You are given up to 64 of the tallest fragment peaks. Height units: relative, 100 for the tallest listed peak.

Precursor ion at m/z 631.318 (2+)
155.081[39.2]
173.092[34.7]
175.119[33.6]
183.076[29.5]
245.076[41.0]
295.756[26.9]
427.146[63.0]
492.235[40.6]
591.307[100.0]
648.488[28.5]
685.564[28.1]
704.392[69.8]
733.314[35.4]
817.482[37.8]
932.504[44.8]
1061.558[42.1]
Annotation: 173.092 (a2), 175.119 (y1), 183.076 (b2-H2O), 245.076 (int. ED), 427.146 (b4-H2O), 492.235 (y3), 591.307 (y4), 704.392 (y5), 817.482 (y6), 932.504 (y7), 1061.558 (y8)
Candidate: EAEDLIVWMR (prob. 99%)
Modified residues: none | Elemental formula: C56H88N14O17S | Theoretical neutral mass: 1260.6173 Da | Intensity explained: 77% | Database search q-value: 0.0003 | Precursor neutral mass: 1260.621 Da

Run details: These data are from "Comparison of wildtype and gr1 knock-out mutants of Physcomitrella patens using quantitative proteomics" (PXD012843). The specimen is from Physcomitrium patens. The study asks how loss of the plastid/mitochondrial glutathione reductase GR1 affects the moss proteome and redox balance. Wild-type background (redox sensor line) and gr1 knockout protonema were metabolically labelled with 15N and mixed, under low light or after 1 h of high light, with one label swap per light condition. Conditions of this sample: material: protonema; treatment: high light; time: 1 h; mixed genotypes: wild type background (plastid roGFP2 sensor line) and gr1 knockout. The proteins were cleaved with trypsin. Run on Q Exactive, fragmented with HCD.